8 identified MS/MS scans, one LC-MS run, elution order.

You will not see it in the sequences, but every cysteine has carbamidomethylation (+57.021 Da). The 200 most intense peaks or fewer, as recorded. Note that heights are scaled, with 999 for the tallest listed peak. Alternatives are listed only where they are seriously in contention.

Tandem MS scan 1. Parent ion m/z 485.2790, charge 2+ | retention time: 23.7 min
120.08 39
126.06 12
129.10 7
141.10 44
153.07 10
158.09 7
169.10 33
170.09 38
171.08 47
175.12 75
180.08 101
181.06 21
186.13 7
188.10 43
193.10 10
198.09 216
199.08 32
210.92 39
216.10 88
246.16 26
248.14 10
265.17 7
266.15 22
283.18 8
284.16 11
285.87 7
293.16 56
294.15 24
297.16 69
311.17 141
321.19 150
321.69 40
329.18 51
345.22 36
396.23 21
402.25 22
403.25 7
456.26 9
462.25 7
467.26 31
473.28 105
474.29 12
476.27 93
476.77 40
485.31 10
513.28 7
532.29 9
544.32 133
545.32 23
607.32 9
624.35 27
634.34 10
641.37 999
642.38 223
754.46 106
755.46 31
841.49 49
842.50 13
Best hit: QSIPAQVAR
Confidence: firm
Fragment assignments: y1 at 175.12, y2 at 246.16, y3 at 345.22, y4 at 473.28, y5 at 544.32, y6 at 641.37, y6²⁺ at 321.19, y7 at 754.46, y8 at 841.49, b2 at 216.10, b3 at 329.18, y1-NH3 at 158.09, y4-NH3 at 456.26, y6-NH3 at 624.35, b2-H2O at 198.09, b3-H2O at 311.17, b6-H2O at 607.32, a2 at 188.10, prec-H2O²⁺ at 476.27, internal-PA-CO at 141.10, internal-PA at 169.10, internal-PAQ at 297.16, internal-PAQV at 396.23, internal-PAQVA at 467.26, y6²⁺+i at 321.69, y4+i at 474.29, prec-H2O²⁺+i at 476.77, y5+i at 545.32, y6+i at 642.38, y7+i at 755.46, y8+i at 842.50

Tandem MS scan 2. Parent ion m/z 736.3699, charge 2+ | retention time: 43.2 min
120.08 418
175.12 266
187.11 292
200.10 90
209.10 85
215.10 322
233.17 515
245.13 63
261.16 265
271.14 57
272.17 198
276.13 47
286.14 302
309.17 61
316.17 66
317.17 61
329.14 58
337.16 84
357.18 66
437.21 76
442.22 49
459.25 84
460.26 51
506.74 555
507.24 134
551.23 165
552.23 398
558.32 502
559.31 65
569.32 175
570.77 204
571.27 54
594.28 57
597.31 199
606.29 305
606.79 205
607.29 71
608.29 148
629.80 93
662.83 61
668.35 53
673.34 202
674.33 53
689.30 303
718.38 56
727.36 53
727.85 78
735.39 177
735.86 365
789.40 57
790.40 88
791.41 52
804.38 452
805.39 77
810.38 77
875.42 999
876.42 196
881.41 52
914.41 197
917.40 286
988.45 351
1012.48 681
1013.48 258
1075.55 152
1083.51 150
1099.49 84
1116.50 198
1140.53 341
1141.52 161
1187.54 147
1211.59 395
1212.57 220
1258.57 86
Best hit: FLAGAHAMDVHFR
Confidence: firm
Fragment assignments: y1 at 175.12, y3 at 459.25, y4 at 558.32, y5 at 673.34, y6 at 804.38, y7 at 875.42, y8 at 1012.48, y8²⁺ at 506.74, y9 at 1083.51, y10 at 1140.53, y10²⁺ at 570.77, y11 at 1211.59, y11²⁺ at 606.29, y12²⁺ at 662.83, b2 at 261.16, b5 at 460.26, b6 at 597.31, b7 at 668.35, b9 at 914.41, b10²⁺ at 507.24, y3-NH3 at 442.22, a2 at 233.17, a6 at 569.32, prec-H2O²⁺ at 727.36, prec-NH3²⁺ at 727.85, internal-AGA at 200.10, internal-AH at 209.10, internal-DV at 215.10, internal-AGAH at 337.16, imm F at 120.08, y10²⁺+i at 571.27, y6+i at 805.39, y8+i at 1013.48

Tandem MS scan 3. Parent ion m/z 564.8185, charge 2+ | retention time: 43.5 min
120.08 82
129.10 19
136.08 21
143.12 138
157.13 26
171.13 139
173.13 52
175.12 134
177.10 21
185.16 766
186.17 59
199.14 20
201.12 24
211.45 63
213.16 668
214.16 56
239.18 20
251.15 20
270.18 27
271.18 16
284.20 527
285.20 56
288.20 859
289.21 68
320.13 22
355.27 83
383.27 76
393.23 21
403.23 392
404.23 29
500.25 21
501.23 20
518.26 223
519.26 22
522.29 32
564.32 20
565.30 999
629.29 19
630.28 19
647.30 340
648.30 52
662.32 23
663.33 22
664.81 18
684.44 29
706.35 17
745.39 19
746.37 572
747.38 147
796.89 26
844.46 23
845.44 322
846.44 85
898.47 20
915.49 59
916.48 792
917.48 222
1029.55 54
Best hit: VIAINGEVGEK
Confidence: good
Fragment assignments: y8 at 845.44, y9 at 916.48, y10 at 1029.55, b2 at 213.16, b3 at 284.20, y1-H2O at 129.10, y9-H2O at 898.47, a2 at 185.16, a2+i at 186.17, b2+i at 214.16, b3+i at 285.20, y8+i at 846.44, y9+i at 917.48

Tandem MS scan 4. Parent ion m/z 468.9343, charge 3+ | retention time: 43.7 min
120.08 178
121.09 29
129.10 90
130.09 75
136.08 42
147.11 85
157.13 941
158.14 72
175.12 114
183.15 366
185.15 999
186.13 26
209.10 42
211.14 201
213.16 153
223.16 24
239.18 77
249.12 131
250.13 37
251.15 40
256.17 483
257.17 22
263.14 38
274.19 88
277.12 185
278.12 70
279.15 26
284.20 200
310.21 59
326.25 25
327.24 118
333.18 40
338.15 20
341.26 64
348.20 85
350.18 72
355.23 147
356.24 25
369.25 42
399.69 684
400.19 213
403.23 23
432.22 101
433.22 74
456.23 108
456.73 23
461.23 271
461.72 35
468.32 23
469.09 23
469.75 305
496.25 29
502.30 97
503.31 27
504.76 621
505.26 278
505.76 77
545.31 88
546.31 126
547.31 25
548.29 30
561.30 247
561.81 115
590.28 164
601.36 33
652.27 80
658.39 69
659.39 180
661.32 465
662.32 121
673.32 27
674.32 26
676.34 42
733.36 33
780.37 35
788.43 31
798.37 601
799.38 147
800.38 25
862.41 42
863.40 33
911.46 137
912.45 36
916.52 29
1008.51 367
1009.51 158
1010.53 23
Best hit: ALVLPIHAEGAGEK
Confidence: firm
Fragment assignments: y1 at 147.11, y3 at 333.18, y6 at 590.28, y8²⁺ at 399.69, y9 at 911.46, y9²⁺ at 456.23, y10 at 1008.51, y10²⁺ at 504.76, y11²⁺ at 561.30, b3 at 284.20, y1-H2O at 129.10, y1-NH3 at 130.09, y8-H2O at 780.37, a2 at 157.13, internal-LP-CO at 183.15, internal-HA at 209.10, internal-LP at 211.14, internal-LV at 213.16, internal-IH-CO at 223.16, internal-IH at 251.15, internal-VLP at 310.21, internal-LVL at 326.25, internal-HAE at 338.15, internal-PIH at 348.20, internal-PIHAE at 548.29, a2+i at 158.14, y8²⁺+i at 400.19, y9²⁺+i at 456.73, y10²⁺+i at 505.26, y10²⁺+2i at 505.76, y11²⁺+i at 561.81

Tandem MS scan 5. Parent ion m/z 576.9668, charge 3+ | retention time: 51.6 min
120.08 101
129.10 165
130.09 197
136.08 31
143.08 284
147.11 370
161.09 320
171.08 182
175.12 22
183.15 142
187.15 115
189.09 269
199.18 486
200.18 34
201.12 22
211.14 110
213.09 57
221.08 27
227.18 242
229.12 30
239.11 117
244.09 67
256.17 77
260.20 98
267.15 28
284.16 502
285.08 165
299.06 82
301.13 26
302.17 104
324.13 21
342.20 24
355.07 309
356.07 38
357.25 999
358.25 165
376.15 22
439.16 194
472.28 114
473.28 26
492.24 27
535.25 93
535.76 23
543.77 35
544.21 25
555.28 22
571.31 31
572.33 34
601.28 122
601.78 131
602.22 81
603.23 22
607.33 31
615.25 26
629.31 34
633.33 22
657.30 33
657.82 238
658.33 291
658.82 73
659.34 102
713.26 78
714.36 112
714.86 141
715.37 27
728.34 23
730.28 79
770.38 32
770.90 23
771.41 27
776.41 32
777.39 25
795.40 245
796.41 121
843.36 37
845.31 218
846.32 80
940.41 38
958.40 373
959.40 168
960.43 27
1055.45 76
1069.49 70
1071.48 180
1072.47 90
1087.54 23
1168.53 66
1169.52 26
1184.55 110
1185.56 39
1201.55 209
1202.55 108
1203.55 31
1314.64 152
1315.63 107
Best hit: STLILDQYHADDPLK
Confidence: firm
Fragment assignments: y1 at 147.11, y2 at 260.20, y3 at 357.25, y4 at 472.28, y6 at 658.33, y7 at 795.40, y9²⁺ at 543.77, y10 at 1201.55, y10²⁺ at 601.28, y11 at 1314.64, y11²⁺ at 657.82, y12²⁺ at 714.36, y13²⁺ at 770.90, b2 at 189.09, b3 at 302.17, b11²⁺ at 629.31, y1-H2O at 129.10, y1-NH3 at 130.09, y7-H2O at 777.39, y9-NH3 at 1069.49, y9-NH3²⁺ at 535.25, b2-H2O at 171.08, b3-H2O at 284.16, a2 at 161.09, internal-PL-CO at 183.15, internal-LI-CO at 199.18, internal-LD-CO at 201.12, internal-PL at 211.14, internal-DP at 213.09, internal-LI at 227.18, internal-LD at 229.12, internal-DQ at 244.09, internal-YH at 301.13, internal-HAD at 324.13, internal-ILD at 342.20, internal-HADD at 439.16, imm Y at 136.08, internal-LI-CO+i at 200.18, y4+i at 473.28, y9-NH3²⁺+i at 535.76, y10²⁺+i at 601.78, y12²⁺+i at 714.86, y12²⁺+2i at 715.37, y7+i at 796.41, y10+i at 1202.55, y10+2i at 1203.55

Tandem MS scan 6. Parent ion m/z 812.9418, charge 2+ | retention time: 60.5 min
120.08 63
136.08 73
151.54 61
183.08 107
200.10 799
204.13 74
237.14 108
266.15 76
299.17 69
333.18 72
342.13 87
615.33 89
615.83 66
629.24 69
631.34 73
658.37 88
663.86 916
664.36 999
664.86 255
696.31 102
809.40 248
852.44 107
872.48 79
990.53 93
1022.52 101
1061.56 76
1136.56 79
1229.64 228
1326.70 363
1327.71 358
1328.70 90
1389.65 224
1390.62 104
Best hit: AQVPPAAWESLVATGK
Confidence: good
Fragment assignments: y2 at 204.13, y9 at 990.53, y10 at 1061.56, y12 at 1229.64, y12²⁺ at 615.33, y13 at 1326.70, y13²⁺ at 663.86, b2 at 200.10, b3 at 299.17, y7-NH3 at 658.37, b2-NH3 at 183.08, internal-PPA at 266.15, y12²⁺+i at 615.83, y13²⁺+i at 664.36, y13²⁺+2i at 664.86, y13+i at 1327.71, y13+2i at 1328.70
Another precursor seems to contribute: AHNEMLLPDEATDEAVANAIDAK, 3+, precursor 813.39. Ions: y6 at 631.34, b6 at 696.31, b7 at 809.40, y9 at 872.48

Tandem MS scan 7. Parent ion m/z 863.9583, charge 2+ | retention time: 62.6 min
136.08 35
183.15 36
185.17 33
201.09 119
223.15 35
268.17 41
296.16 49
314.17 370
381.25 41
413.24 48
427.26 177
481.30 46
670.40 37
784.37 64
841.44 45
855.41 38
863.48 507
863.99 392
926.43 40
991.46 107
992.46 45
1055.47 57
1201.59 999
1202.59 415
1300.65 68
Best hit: EALLVPLGGAMQEAAEK
Confidence: good
Fragment assignments: y10 at 991.46, y12 at 1201.59, y13 at 1300.65, b2 at 201.09, b3 at 314.17, b4 at 427.26, b3-H2O at 296.16, internal-PLG at 268.17, y10+i at 992.46, y12+i at 1202.59

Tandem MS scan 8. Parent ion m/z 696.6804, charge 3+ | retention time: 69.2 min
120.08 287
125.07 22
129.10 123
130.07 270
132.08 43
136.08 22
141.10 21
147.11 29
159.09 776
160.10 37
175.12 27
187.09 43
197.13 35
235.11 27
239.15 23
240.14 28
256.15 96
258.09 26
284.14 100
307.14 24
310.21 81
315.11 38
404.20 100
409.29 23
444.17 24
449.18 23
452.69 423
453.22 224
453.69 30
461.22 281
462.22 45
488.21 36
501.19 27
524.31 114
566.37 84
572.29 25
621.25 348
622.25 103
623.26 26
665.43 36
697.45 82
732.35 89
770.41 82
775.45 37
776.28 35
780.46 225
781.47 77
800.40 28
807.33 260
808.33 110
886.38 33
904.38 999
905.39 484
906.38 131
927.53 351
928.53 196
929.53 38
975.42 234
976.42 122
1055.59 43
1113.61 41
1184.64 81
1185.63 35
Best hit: KQPVLVDFWAPWCGPCK
Confidence: firm
Fragment assignments: y1 at 147.11, y2 at 307.14, y3 at 404.20, y4 at 461.22, y5 at 621.25, y6 at 807.33, y7 at 904.38, y7²⁺ at 452.69, y8 at 975.42, y8²⁺ at 488.21, b5 at 566.37, b6 at 665.43, b7 at 780.46, b8 at 927.53, b9 at 1113.61, b10 at 1184.64, y1-H2O at 129.10, b2-H2O at 239.15, b2-NH3 at 240.14, internal-PV at 197.13, internal-PW-CO at 256.15, internal-PC at 258.09, internal-PW at 284.14, internal-PVL at 310.21, internal-CGP at 315.11, internal-PWC at 444.17, internal-PWCG at 501.19, internal-PVLVD at 524.31, imm F at 120.08, imm W at 159.09, imm W+i at 160.10, y4+i at 462.22, y5+i at 622.25, y5+2i at 623.26, b7+i at 781.47, y6+i at 808.33, y7+i at 905.39, y8+i at 976.42, b10+i at 1185.63

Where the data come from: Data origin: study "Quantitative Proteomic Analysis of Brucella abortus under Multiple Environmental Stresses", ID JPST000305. The sample was obtained from Brucella abortus. Experimental condition: strain: 104-M; material: cells. The digestion used trypsin. Instrument | Q Exactive.